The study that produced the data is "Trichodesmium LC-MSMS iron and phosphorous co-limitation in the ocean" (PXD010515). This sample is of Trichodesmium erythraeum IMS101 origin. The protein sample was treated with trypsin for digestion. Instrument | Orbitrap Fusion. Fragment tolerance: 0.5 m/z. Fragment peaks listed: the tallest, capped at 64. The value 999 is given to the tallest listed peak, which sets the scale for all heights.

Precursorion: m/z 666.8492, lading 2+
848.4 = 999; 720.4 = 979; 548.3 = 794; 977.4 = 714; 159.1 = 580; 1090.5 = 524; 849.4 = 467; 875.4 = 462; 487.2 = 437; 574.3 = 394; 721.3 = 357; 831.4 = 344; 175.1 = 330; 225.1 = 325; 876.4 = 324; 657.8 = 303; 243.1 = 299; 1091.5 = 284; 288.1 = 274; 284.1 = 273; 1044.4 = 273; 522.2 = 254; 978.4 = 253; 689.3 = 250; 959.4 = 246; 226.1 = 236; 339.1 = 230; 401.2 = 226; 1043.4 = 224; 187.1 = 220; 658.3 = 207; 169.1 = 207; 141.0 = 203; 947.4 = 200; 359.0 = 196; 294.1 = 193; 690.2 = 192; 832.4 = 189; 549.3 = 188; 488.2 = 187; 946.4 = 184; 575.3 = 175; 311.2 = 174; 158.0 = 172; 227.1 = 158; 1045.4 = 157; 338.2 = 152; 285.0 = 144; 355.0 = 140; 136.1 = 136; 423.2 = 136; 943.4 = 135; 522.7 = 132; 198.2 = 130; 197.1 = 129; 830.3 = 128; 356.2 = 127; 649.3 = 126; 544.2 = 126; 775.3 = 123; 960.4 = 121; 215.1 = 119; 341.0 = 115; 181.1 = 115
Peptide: QNLEQGDFLIR 99%
Modifications: none | Molecular formula: C58H93N17O19 | Precursor mass error: +0.4 ppm | Matched intensity: 47% | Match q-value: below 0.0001 | Taxon: Trichodesmium erythraeum | Precursor neutral mass: 1331.684 Da
Ion assignments:
| m/z | ion |
|---|---|
| 848.4 | y7 |
| 720.4 | y6 |
| 548.3 | y4 |
| 977.4 | y8 |
| 1090.5 | y9 |
| 849.4 | y7+i |
| 721.3 | y6+i |
| 175.1 | y1 |
| 225.1 | b2-18 |
| 657.8 | prec-18^2 |
| 243.1 | b2 |
| 1091.5 | y9+i |
| 288.1 | y2 |
| 978.4 | y8+i |
| 339.1 | b3-17 |
| 401.2 | y3 |
| 549.3 | y4+i |
| 158.0 | y1-17 |
| 338.2 | b3-18 |
| 356.2 | b3 |
| 215.1 | a2 |